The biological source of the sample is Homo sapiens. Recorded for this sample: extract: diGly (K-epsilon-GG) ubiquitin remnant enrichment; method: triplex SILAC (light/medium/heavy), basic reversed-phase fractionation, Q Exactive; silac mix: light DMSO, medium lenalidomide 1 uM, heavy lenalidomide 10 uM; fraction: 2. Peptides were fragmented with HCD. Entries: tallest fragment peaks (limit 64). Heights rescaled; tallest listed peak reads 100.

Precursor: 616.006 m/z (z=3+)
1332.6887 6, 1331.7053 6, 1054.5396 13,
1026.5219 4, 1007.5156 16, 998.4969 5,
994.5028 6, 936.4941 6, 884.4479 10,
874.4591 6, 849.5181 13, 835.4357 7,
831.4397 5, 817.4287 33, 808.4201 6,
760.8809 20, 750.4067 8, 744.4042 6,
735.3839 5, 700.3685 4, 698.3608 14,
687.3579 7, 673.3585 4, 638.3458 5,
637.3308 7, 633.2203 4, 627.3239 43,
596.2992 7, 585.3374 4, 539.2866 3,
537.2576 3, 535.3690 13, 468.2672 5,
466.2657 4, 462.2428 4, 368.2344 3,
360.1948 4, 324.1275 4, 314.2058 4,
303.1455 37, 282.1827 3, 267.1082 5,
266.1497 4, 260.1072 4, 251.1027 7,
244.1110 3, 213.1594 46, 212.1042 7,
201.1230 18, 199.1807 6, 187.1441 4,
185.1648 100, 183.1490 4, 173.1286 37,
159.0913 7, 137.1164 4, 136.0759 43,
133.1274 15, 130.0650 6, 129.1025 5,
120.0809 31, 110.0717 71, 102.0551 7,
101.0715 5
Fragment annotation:
102.06  E immonium
110.07  H immonium
120.08  F immonium
159.09  W immonium
173.13  internal LS-CO
185.16  a2+
201.12  internal LS
212.10  internal PN
213.16  b2+
267.11  internal EH
303.15  y2+
314.21  internal LLS
324.13  internal EHG
462.24  internal PNLH
596.30  y10++
627.32  y5+
698.36  y6+
760.88  y13++
808.42  y14-H2O++
817.43  y14++
884.45  y7+
1054.54  y9+
Likeliest peptide: VLLSLEHGLWAPNLHF
Match confidence: 99%
Modifications: none
Theoretical neutral mass: 1844.9937 Da
Share of listed intensity explained: 65%
Bonds covered: 8 of 15
From protein: Fatty acid synthase (FASN, P49327)
Organism: Homo sapiens
Order not shown by the fragments: V1-L2, S4-E6, G8-L9, P12-L14, H15-F16